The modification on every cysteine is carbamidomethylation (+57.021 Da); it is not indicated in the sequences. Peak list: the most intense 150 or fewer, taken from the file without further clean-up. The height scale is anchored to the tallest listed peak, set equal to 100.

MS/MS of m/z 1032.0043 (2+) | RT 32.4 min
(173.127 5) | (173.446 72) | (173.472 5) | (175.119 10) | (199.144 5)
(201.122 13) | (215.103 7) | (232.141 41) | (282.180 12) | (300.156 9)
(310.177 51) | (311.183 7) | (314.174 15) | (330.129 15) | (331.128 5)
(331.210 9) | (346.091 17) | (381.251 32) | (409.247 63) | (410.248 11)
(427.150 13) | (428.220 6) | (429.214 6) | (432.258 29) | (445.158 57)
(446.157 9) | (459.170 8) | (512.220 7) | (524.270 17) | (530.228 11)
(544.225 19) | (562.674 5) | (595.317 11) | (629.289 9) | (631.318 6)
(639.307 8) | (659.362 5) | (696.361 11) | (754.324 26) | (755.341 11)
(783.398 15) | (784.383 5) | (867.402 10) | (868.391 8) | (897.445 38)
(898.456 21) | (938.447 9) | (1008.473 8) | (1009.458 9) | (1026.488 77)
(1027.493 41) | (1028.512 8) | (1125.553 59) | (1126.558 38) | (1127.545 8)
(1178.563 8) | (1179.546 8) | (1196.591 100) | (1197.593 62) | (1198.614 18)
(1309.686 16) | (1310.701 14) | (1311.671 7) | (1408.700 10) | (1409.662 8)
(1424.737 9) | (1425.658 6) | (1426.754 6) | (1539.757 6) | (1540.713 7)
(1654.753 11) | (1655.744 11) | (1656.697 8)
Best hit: [-17.0265]-QVVVDDDIAVENSTYTVGR (99%)
Modifications: cyclisation to pyroglutamate on the N-terminus
Formula: C88H139N23O34
Calculated monoisotopic mass: 2061.9855 Da
Precursor error: +4.2 ppm
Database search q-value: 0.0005
Residues the ladder does not order: Q1-V3
Peak identities: 175.119 y1, 232.141 y2, 331.210 y3, 432.258 y4, 595.317 y5, 696.361 y6, 783.398 y7, 897.445 y8, 1026.488 y9, 1125.553 y10, 1196.591 y11, 1309.686 y12, 1539.757 y14, 1654.753 y15, 310.177 b3, 409.247 b4, 524.270 b5, 639.307 b6, 754.324 b7, 867.402 b8, 938.447 b9, 1008.473 y9-H2O, 1009.458 y9-NH3, 1178.563 y11-H2O, 1179.546 y11-NH3, 282.180 a3, 381.251 a4, 173.127 int(TV-CO), 199.144 int(VV), 201.122 int(TV), 215.103 int(VD), 300.156 int(DIA), 314.174 int(VVD), 330.129 int(VDD), 346.091 int(DDD), 445.158 int(VDDD), 459.170 int(DDDI), 311.183 b3 M+1, 410.248 b4 M+1, 446.157 int(VDDD) M+1, 898.456 y8 M+1, 1027.493 y9 M+1, 1126.558 y10 M+1, 1197.593 y11 M+1, 1655.744 y15 M+1

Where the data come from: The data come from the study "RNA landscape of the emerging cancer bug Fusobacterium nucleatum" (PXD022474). Sample organism: Fusobacterium nucleatum subsp. nucleatum ATCC 23726. Sample details: strain: ATCC 23726. Protease used: trypsin. Instrument: Orbitrap Fusion, HCD.